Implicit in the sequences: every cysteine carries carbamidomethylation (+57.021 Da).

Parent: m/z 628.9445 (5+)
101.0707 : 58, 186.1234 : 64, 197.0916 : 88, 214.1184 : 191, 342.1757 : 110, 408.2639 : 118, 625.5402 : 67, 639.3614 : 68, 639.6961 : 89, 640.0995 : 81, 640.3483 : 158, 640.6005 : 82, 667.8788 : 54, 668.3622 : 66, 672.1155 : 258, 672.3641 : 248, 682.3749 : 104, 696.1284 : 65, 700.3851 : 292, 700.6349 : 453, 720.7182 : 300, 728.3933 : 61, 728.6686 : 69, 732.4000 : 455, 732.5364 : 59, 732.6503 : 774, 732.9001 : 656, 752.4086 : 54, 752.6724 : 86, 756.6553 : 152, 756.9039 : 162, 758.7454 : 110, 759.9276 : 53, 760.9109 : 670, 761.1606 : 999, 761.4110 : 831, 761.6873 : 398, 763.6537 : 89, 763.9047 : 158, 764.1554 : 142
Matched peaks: 408.2639 y7^2 | 639.3614 y17^3 | 682.3749 y18^3 +E | 720.7182 y19^3 +D | 214.1184 b2 +VN | 342.1757 b3 +Q | 197.0916 b2-NH3 | 186.1234 a2 | 101.0707 immonium Q | 639.6961 y17^3 isotope
Plausible peptides:
1. VNQLQRQLDETNALLRTESDTAARLRK as its M+1 isotope	0.60
Observed mass: 3139.686 Da (M+1 peak)

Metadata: The sample is from Homo sapiens. Protein cleavage by trypsin. MS/MS fragmentation: HCD.